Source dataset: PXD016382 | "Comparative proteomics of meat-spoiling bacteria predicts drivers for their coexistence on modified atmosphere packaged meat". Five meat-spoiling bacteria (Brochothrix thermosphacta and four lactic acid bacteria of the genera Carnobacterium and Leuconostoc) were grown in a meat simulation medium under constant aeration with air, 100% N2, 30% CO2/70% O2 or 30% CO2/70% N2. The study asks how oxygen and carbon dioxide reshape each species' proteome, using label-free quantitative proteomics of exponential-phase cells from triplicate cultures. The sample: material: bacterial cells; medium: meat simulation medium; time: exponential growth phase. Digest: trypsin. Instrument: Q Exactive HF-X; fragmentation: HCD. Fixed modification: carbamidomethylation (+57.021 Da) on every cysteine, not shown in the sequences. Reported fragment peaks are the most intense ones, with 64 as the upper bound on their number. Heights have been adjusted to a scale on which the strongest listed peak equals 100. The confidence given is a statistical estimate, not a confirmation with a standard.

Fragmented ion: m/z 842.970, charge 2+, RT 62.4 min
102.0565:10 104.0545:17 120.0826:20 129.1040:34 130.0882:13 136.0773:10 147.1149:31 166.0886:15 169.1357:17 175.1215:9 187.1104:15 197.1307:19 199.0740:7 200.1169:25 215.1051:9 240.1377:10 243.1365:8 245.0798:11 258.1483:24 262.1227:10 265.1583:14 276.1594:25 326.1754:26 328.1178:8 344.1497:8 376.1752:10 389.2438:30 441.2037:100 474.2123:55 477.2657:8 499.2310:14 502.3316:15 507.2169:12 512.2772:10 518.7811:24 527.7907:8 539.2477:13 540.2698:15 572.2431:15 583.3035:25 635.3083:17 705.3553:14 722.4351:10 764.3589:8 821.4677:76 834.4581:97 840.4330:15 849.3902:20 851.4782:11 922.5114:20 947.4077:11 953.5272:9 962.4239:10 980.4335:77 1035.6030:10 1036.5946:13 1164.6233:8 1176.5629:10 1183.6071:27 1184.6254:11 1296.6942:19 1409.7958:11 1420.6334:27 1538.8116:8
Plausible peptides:
1. [Carbamyl]-RPSDVLEITEILEK (0.65)
Assigned peaks: y(1) 147.1149 | y(2) 276.1594 | y(3) 389.2438 | y(4) 502.3316 | b(1) 200.1169 | b(4) 499.2310 | b(7) 840.4330 | b(8) 953.5272 | b(8)^2 477.2657 | b(9)^2 527.7907 | b(10) 1183.6071 | b(11) 1296.6942 | b(12) 1409.7958 | b(13) 1538.8116 | y(1)-18 129.1040 | y(1)-17 130.0882 | y(2)-18 258.1483 | b(9)-18^2 518.7811 | b(10)-18^2 583.3035 | p-17^2 834.4581 | internal-PSDVL 512.2772 | E immonium 102.0565